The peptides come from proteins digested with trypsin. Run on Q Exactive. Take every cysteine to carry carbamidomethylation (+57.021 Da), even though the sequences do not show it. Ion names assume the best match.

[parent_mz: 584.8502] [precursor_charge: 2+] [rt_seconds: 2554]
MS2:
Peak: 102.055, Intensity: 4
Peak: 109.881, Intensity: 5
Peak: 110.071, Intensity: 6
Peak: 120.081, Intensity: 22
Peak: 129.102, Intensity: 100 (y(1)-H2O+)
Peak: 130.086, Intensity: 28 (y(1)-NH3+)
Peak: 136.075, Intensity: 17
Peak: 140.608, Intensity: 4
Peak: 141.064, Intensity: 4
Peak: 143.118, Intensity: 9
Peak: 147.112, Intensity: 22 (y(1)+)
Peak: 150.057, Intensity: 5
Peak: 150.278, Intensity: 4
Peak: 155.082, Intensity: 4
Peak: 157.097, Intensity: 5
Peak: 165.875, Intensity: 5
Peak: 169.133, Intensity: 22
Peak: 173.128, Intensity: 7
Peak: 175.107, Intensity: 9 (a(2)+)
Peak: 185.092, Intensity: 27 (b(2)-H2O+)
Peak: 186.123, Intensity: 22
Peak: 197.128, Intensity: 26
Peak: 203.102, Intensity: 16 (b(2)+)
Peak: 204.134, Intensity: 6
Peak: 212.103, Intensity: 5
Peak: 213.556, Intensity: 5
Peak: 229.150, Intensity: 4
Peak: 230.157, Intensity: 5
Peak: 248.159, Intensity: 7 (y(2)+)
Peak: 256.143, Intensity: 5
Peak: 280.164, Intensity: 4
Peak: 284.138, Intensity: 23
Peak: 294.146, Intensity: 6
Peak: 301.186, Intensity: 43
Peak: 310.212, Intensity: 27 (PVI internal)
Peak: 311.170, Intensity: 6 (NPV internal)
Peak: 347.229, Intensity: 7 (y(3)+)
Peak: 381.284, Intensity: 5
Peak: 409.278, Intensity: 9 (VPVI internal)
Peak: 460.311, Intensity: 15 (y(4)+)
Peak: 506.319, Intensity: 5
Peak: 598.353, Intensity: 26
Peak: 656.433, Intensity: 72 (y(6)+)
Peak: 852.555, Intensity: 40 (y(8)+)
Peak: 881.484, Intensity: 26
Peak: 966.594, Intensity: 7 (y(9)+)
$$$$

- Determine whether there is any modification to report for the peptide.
  The answer is no.

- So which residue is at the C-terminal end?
  K (lysine).

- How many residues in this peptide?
  Its length is 11 residues.

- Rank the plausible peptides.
  TTNPVPVIVTK
Chance of being right: 99%

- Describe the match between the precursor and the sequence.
  The theoretical m/z is 584.8504, which gives an error of -0.4 ppm.

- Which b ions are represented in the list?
  b2.

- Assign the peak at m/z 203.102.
  Peak m/z 203.102 -> b(2)+: the first 2 residues (TT), charge 1+.